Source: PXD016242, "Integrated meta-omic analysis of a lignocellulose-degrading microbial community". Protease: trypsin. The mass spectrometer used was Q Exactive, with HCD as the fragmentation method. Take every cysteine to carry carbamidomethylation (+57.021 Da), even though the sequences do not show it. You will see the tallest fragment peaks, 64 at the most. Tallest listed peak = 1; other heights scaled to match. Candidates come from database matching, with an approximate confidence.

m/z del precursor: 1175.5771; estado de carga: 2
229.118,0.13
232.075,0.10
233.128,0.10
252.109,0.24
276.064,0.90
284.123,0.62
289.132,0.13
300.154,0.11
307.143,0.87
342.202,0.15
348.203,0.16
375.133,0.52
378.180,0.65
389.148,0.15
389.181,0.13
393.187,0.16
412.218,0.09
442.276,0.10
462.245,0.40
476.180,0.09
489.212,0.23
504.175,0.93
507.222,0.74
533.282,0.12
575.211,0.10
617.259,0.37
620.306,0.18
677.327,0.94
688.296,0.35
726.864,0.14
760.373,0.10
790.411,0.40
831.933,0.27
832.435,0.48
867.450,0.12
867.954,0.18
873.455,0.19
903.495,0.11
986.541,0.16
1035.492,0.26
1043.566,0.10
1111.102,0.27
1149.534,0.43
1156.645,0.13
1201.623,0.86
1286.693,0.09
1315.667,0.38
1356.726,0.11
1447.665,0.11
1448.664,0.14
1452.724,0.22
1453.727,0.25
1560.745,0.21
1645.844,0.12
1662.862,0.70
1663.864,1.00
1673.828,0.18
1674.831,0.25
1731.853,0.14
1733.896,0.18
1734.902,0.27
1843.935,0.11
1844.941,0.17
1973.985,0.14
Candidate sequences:
  DCVELAPLHNPSNIIGIEACK | 99%
Formula: C100H164N28O33S2; Backbone bonds with an ion: 15 of 20; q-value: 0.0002; Protein match: Acetate kinase (ackA, O52594); Precursor neutral mass: 2349.140 Da
Matched peaks: 1663.86 [y15 iso1] | 677.33 [y6] | 504.18 [b4] | 276.06 [b2] | 307.14 [y2] | 1201.62 [y11] | 507.22 [y4] | 1662.86 [y15] | 378.18 [y3] | 375.13 [b3] | 832.44 [y15^2 iso1] | 1149.53 [b10] | 462.25 [int(PLHN)] | 790.41 [y7] | 1315.67 [y12] | 617.26 [b5] | 688.30 [b6] | 831.93 [y15^2] | 1734.90 [y16 iso1] | 1035.49 [b9] | 1674.83 [b15 iso1] | 1453.73 [y13 iso1] | 252.11 [int(HN)] | 489.21 [y4-H2O] | 1452.72 [y13] | 1560.75 [b14] | 1733.90 [y16] | 1673.83 [b15] | 620.31 [y5] | 867.95 [y16^2 iso1] | 1844.94 [b17 iso1] | 348.20 [int(PLH)] | 342.20 [int(VEL)] | 389.15 [int(CVE)] | 726.86 [y13^2] | 1448.66 [b13 iso1] | 289.13 [y2-H2O] | 229.12 [int(VE)] | 1645.84 [y15-NH3] | 867.45 [y16^2] | 300.15 [int(GIE)] | 903.50 [y8] | 1447.67 [b13] | 1843.94 [b17] | 232.08 [int(AC)] | 476.18 [a4] | 412.22 [int(PSNI)]